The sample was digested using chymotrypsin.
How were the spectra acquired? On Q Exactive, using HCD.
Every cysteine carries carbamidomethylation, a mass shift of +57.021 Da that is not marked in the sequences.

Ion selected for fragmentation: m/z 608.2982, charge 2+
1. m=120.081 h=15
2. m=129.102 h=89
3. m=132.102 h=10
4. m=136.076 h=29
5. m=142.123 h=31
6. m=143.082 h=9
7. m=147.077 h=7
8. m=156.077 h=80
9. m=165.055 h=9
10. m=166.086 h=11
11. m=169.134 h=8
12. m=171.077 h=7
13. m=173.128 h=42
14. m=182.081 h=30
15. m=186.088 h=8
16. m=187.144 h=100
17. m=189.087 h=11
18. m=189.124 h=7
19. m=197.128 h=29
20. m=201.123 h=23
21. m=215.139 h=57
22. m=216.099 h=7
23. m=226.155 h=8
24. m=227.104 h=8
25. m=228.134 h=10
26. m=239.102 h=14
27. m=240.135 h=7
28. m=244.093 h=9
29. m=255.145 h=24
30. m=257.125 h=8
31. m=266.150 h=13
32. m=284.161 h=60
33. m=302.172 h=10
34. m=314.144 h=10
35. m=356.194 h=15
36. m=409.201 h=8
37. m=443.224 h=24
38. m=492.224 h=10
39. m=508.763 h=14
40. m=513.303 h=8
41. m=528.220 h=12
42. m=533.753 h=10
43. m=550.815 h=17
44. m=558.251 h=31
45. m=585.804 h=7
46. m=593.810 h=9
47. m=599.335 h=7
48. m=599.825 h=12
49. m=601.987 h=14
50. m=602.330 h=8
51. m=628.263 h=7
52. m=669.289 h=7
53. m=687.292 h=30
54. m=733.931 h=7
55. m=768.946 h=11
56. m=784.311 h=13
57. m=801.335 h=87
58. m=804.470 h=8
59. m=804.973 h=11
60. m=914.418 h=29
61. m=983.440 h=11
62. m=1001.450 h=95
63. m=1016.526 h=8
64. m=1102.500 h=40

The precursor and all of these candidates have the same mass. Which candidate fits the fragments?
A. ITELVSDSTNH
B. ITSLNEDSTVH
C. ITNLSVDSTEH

Option B. Per candidate, the matched b and y ions number 4 for A, 12 for B and 5 for C.

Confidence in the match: 0.99
Fragment ions: 156.08 y(1); 171.08 internal TS-H2O; 173.13 internal SL-CO; 187.14 a(2); 189.09 internal TS; 197.13 b(2)-H2O; 201.12 internal SL; 215.14 b(2); 216.10 internal NE-CO; 228.13 internal LN; 244.09 internal NE; 255.15 y(2); 284.16 b(3)-H2O; 302.17 b(3); 356.19 y(3); 443.22 y(4); 492.22 y(9)-H2O²⁺; 558.25 y(5); 669.29 y(6)-H2O; 687.29 y(6); 784.31 y(7)-NH3; 801.34 y(7); 914.42 y(8); 983.44 y(9)-H2O; 1001.45 y(9); 1102.50 y(10)